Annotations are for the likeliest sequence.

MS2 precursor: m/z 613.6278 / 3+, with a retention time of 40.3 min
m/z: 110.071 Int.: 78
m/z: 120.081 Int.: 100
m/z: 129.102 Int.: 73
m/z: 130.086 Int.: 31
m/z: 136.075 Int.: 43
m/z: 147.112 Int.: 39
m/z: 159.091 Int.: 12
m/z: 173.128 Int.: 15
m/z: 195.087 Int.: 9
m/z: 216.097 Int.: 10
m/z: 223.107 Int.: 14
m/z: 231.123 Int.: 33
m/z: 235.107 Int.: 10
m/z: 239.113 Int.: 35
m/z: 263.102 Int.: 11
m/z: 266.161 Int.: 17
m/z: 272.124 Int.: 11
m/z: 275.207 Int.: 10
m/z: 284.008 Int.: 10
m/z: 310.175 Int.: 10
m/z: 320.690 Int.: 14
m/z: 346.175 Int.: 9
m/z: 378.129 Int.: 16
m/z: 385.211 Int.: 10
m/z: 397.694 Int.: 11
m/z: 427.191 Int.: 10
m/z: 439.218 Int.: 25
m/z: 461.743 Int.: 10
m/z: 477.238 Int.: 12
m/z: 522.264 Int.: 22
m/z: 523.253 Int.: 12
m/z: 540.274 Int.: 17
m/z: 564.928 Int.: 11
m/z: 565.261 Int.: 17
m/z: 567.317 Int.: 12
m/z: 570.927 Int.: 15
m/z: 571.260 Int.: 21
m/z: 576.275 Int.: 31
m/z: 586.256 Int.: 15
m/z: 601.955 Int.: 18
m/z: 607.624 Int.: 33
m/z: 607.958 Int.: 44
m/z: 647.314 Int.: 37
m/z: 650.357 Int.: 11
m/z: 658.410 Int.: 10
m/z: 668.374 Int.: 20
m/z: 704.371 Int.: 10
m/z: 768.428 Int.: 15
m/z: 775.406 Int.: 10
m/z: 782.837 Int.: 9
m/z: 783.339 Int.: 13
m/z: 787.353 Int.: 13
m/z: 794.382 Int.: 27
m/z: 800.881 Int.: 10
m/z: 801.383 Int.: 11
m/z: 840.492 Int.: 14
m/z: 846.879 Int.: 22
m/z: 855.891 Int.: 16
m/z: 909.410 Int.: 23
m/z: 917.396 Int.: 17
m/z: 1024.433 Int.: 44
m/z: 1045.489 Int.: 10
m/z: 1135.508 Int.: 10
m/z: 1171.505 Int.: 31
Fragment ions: 147.112 -> y1; 439.218 -> y3; 576.275 -> y4; 647.314 -> y5; 794.382 -> y6; 397.694 -> y6 2+; 909.410 -> y7; 1024.433 -> y8; 1171.505 -> y9; 586.256 -> y9 2+; 787.353 -> y13 2+; 855.891 -> y14 2+; 570.927 -> y14 3+; 266.161 -> b2; 668.374 -> b6; 1045.489 -> b9; 523.253 -> b9 2+; 846.879 -> b14 2+; 129.102 -> y1-H2O; 130.086 -> y1-NH3; 650.357 -> b6-H2O; 607.624 -> prec-H2O 3+; 235.107 -> int. FD-CO; 239.113 -> int. HT; 263.102 -> int. FD; 378.129 -> int. FDD; 427.191 -> int. HTTS; 110.071 -> H immonium; 120.081 -> F immonium; 136.075 -> Y immonium; 571.260 -> y14 3+ isotope; 607.958 -> prec-H2O 3+ isotope
Peptide: KHTTSIFDDFAHYEK
Probability correct: 99%
Calculated monoisotopic mass: 1837.8635 Da
Mass error: -1.1 ppm
Neutral mass: 1837.862 Da

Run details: Origin (species): Homo sapiens. The spectra were recorded with HCD fragmentation.